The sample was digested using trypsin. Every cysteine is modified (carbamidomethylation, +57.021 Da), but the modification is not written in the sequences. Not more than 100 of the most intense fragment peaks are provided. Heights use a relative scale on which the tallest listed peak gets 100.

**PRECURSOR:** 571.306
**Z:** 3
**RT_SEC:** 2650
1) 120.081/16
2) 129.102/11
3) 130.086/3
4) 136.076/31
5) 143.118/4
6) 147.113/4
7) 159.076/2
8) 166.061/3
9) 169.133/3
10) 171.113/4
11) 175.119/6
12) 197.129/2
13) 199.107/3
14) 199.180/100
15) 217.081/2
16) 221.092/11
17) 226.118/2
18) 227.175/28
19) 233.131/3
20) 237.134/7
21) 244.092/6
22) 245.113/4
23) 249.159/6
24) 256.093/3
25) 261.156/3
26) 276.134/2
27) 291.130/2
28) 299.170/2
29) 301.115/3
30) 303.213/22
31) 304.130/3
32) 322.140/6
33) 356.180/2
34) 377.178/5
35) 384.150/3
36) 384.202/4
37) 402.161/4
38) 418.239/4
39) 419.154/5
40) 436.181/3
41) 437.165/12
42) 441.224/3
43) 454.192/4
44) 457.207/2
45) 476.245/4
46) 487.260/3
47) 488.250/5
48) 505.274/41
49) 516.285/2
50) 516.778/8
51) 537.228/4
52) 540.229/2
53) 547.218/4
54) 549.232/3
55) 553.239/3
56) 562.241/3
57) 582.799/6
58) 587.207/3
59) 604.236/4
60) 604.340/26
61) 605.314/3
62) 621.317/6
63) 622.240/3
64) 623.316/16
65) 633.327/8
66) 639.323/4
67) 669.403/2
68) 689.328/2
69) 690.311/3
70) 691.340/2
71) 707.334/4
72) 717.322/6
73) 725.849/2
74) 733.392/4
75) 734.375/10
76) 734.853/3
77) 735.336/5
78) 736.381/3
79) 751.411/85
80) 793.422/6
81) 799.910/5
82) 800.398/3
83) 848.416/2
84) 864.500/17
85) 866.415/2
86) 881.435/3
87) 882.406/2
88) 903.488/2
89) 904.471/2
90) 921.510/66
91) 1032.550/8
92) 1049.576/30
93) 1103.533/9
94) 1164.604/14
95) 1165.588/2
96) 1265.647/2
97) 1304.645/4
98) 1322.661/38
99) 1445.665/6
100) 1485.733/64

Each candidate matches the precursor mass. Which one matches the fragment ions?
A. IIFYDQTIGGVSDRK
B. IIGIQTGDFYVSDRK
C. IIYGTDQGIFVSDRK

C; IIYGTDQGIFVSDRK. Matching b and y ions: 9 for A, 9 for B and 18 for C.

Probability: 0.99
Matched peaks: 199.18 = a2+, 751.41 = y6+, 921.51 = y8+, 1485.73 = y13+, 505.27 = y4+, 1322.66 = y12+, 136.08 = Imm-Y, 1049.58 = y9+, 227.18 = b2+, 604.34 = y5+, 303.21 = y2+, 864.50 = y7+, 120.08 = Imm-F, 1164.60 = y10+, 437.17 = int YGTD, 129.10 = y1-H2O+, 221.09 = int YG, 734.38 = y6-NH3+, 1032.55 = y9-NH3+, 633.33 = y11++, 516.78 = y9-NH3++, 322.14 = int YGT, 582.80 = y10++, 244.09 = int DQ, 799.91 = y14++, 488.25 = y4-NH3+, 171.11 = int GI, 147.11 = y1+, 418.24 = y3+, 402.16 = int GTDQ, 143.12 = int GI-CO, 1304.65 = y12-H2O+, 733.39 = y6-H2O+, 734.85 = y13-NH3++, 487.26 = y4-H2O+, 301.12 = int DQG, 130.09 = y1-NH3+, 304.13 = int YGT-H2O, 299.17 = int QGI, 516.29 = y9-H2O++, 848.42 = b8+, 159.08 = int GT, 217.08 = int TD, 1265.65 = y11+